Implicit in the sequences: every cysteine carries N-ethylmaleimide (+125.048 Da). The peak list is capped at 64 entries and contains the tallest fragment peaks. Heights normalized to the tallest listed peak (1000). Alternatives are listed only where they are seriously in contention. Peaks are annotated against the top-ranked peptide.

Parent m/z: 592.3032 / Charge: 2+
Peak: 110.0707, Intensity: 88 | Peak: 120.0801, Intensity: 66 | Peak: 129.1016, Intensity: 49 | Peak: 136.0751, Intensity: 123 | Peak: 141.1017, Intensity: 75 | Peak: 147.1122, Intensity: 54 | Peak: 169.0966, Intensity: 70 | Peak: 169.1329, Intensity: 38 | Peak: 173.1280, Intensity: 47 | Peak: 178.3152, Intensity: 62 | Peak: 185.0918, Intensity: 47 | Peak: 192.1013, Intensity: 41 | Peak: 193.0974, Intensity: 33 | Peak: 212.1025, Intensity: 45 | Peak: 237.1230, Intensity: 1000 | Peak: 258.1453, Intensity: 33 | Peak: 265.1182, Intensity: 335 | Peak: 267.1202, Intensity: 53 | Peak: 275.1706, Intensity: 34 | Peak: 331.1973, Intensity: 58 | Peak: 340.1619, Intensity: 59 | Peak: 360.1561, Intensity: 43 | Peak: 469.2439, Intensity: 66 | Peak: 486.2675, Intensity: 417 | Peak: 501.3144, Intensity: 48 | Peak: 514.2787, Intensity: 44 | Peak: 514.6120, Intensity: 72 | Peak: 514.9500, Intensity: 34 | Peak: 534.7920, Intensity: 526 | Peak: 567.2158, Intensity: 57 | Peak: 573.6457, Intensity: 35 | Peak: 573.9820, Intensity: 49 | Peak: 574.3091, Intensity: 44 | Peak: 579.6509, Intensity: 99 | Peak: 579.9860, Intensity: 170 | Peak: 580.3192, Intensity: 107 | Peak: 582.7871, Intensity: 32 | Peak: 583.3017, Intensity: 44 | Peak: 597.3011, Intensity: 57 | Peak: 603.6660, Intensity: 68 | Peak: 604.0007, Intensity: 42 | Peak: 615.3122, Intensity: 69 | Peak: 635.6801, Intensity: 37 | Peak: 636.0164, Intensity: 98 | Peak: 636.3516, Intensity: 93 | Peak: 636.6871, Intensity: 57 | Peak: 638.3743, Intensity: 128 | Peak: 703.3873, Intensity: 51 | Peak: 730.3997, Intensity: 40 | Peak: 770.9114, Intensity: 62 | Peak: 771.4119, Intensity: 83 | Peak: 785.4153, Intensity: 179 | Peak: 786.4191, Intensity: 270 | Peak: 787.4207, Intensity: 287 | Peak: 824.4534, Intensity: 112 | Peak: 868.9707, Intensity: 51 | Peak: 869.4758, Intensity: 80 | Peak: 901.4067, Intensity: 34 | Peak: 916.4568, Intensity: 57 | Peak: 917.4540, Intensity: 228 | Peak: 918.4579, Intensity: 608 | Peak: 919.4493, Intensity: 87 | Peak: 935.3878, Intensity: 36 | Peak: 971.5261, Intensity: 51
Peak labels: 147.1122 is y1 +K | 501.3144 is y4 +RPT | 638.3743 is y5 +H | 824.4534 is y6 +W | 971.5261 is y7 +F | 486.2675 is y7^2 | 534.7920 is y8^2 +P | 360.1561 is b3 +DPF | 129.1016 is y1-18 | 185.0918 is a2 | 583.3017 is precursor-18^2 | 110.0707 is H immonium | 120.0801 is F immonium
Potential peptides:
- DPFWHRPTK 0.99
Formula: C56H78N16O13
Monoisotopic mass: 1182.5934 Da
Precursor error: -1.3 ppm
Intensity explained: 23%
Bond coverage: 6 of 8
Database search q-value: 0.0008
Precursor neutral mass: 1182.592 Da
Termini: one end was not made by the enzyme
Residues whose order the peaks leave open: R6-T8

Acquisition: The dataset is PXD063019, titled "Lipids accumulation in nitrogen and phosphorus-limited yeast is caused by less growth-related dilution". The study's record names Yarrowia lipolytica and Rhodotorula toruloides. Experimental condition: strain: IFO0880; material: cells; method: label-free data-dependent acquisition, Orbitrap Fusion Lumos. Digestion: trypsin. Tandem mass spectra were obtained by HCD.